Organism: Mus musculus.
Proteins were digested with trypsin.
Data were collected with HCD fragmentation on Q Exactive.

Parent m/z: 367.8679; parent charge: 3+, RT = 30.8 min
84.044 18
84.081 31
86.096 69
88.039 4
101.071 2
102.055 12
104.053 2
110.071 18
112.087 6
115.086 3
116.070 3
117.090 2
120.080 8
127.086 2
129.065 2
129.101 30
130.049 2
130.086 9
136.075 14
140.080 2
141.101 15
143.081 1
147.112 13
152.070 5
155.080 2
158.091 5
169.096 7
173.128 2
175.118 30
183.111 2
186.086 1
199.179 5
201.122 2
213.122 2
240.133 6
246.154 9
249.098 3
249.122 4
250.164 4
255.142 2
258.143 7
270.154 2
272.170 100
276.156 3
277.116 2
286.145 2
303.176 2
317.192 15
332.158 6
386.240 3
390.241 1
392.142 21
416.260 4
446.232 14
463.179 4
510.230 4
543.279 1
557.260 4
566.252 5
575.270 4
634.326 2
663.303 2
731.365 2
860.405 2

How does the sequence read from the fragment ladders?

Precursor neutral mass is 1100.582 Da (m/z 367.8679, charge state 3+).

From the C-terminus, the y series, with water plus one proton (19.018) as its origin:
y1 175.118: +156.100 = R
y2 246.154: +71.036 = A
y3 317.192: +71.038 = A
y4 446.232: +129.040 = E
y5 575.270: +129.038 = E
y ion 731.365: +156.095 = a gap, perhaps R, or G + V
y ion 860.405: +129.040 = E
Subtract the last y ion from the whole peptide (MH+): 241.18 = a gap, perhaps K + L/I

These steps get as far as {241.18}E{156.095}EEAAR, leaving the gaps open.

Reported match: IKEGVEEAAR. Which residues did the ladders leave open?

IK accounts for the 241.18 gap (calc. 241.179).
GV accounts for the 156.095 gap (calc. 156.090).
Whole peptide: calculated 1100.583 Da, measured 1100.582.

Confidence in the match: 0.99
Matched peaks: imm E-H2O (84.04), imm K-NH3 (84.08), imm L/I (86.10), imm E (102.06), imm R-NH3 (112.09), y1-NH3 (158.09), y1 (175.12), y2 (246.15), y3 (317.19), y4 (446.23), y5-H2O (557.26), y5 (575.27), y7 (731.37), y8 (860.41)